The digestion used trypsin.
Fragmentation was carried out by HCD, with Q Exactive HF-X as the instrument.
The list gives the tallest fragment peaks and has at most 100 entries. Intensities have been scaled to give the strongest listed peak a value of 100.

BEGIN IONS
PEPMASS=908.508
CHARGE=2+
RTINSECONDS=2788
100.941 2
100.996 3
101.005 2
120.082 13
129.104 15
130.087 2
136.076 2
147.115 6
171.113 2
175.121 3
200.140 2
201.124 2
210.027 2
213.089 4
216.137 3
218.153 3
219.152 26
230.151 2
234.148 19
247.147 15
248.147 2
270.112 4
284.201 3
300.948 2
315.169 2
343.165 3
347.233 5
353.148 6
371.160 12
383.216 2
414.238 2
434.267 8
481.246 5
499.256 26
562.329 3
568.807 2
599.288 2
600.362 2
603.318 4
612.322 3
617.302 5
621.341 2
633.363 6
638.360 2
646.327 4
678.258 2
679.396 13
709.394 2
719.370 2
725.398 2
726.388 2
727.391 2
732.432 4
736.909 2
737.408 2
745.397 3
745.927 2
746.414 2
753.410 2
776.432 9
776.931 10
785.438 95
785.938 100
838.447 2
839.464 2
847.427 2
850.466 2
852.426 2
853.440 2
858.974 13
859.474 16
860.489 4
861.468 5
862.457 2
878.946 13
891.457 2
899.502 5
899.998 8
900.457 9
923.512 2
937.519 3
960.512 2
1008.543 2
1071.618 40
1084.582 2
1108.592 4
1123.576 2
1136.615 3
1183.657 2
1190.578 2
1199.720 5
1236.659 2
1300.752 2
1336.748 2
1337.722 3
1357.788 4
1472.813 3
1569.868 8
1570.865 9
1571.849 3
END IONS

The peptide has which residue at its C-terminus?
The residue is lysine (K).

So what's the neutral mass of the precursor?
Evaluating 2 × (m/z − 1.00728) gives 1815.001 Da.

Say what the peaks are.
mz,ion
147.115,y1
234.148,y2
347.233,y3
434.267,y4
562.329,y5
633.363,y6
732.432,y7
1071.618,y10
1199.720,y11
600.362,y11(2+)
1300.752,y12
1357.788,y13
679.396,y13(2+)
1472.813,y14
736.909,y14(2+)
1569.868,y15
785.438,y15(2+)
858.974,y16(2+)
247.147,b2
617.302,b6
745.397,b7
1084.582,b10
1183.657,b11
129.104,y1-H2O
130.087,y1-NH3
216.137,y2-H2O
776.432,y15-H2O(2+)
776.931,y15-NH3(2+)
850.466,y16-NH3(2+)
599.288,b6-H2O
727.391,b7-H2O
937.519,b9-H2O
726.388,b14-H2O(2+)
219.152,a2
899.502,parent-H2O(2+)
899.998,parent-NH3(2+)
171.113,int VA
213.089,int PD
230.151,int TK
270.112,int PDG
371.160,int PDGT
499.256,int PDGTK
638.360,int PIEVAQ
120.082,imm(F)
737.408,y14(2+)+i
785.938,y15(2+)+i
859.474,y16(2+)+i
1570.865,y15+i

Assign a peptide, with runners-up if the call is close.
VFPDGTKPIEVAQSISK [0.99]
Probably co-isolated: QMGTNYYLQGDIESAK (2+, m/z 909.44): y2 218.153, y7 719.370, y8 847.427, y9 960.512, y10 1123.576